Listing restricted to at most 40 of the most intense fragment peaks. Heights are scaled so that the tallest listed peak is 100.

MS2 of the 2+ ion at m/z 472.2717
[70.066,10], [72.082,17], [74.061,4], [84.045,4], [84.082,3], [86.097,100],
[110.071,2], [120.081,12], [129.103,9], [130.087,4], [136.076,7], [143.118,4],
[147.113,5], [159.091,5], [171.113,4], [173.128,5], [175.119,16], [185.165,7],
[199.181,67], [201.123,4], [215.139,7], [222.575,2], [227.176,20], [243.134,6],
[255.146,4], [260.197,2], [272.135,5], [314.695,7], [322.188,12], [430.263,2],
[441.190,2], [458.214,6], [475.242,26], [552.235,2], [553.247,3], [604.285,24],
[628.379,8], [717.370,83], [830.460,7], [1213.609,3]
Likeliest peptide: LILEWNR (confidence 99%)
Elemental formula: C44H70N12O11 | Theoretical neutral mass: 942.5287 Da | Precursor error: +0.2 ppm | Bond coverage: 5 of 6 | From protein: Alpha-1,4 glucan phosphorylase (SMACR_09126, A0A8S8ZGG3) | Organism: Sordaria macrospora | Order not fixed by the main ion series: W5-N6
Fragment matches: 86.097: imm. L/I, 717.370: y5, 199.181: a2, 475.242: y3, 604.285: y4, 227.176: b2, 175.119: y1, 215.139: int. LE-CO, 830.460: y6, 243.134: int. LE, 458.214: y3-NH3, 159.091: imm. W, 272.135: y2-NH3, 84.045: imm. E-H2O

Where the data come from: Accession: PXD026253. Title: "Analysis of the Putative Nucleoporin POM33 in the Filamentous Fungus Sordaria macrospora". Sample: Sordaria macrospora. Sample details: material: mycelium; medium: biomalt maize medium (BMM), liquid; time: 3 days growth; extract: anti-TagRFP-T pulldown, in-gel tryptic digest. Digestion: trypsin. Instrument | Q Exactive HF. Where isotope peaks gave a fragment's charge, it was converted to its singly charged m/z.